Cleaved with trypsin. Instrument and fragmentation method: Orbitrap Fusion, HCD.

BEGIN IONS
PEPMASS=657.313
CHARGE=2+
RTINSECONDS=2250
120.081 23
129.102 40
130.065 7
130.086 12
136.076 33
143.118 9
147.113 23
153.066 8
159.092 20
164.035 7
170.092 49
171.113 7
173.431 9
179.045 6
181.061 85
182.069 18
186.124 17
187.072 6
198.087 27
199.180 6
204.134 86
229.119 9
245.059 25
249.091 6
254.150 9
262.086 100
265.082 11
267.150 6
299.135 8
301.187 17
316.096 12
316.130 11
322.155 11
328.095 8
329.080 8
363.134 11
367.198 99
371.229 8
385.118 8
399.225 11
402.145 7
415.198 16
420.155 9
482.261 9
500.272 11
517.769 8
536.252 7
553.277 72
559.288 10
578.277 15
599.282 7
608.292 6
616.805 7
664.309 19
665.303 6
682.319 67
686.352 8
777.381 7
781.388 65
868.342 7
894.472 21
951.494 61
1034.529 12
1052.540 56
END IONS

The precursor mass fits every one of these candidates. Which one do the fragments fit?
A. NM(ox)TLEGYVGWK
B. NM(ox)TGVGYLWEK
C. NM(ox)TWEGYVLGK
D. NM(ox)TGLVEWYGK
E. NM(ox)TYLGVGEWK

Best fit: D
Matches (b and y ions) = 5 for A, 7 for B, 6 for C, 12 for D and 5 for E.

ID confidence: 99%
What each peak is:
  129.102 y1-H2O
  130.086 y1-NH3
  136.076 imm. Y
  143.118 int GL-CO
  147.113 y1
  159.092 imm. W
  171.113 int GL
  186.124 y2-H2O
  198.087 b2-CH4SO
  204.134 y2
  229.119 int VE
  245.059 b2-NH3
  249.091 int M(ox)T
  262.086 b2
  299.135 b3-CH4SO
  316.130 int EW
  363.134 b3
  367.198 y3
  371.229 int TGLV
  399.225 int GLVE
  402.145 b4-H2O
  415.198 int VEW
  420.155 b4
  517.769 y9-H2O++
  536.252 y4-NH3
  553.277 y4
  664.309 y5-H2O
  682.319 y5
  781.388 y6
  894.472 y7
  951.494 y8
  1034.529 y9-H2O
  1052.540 y9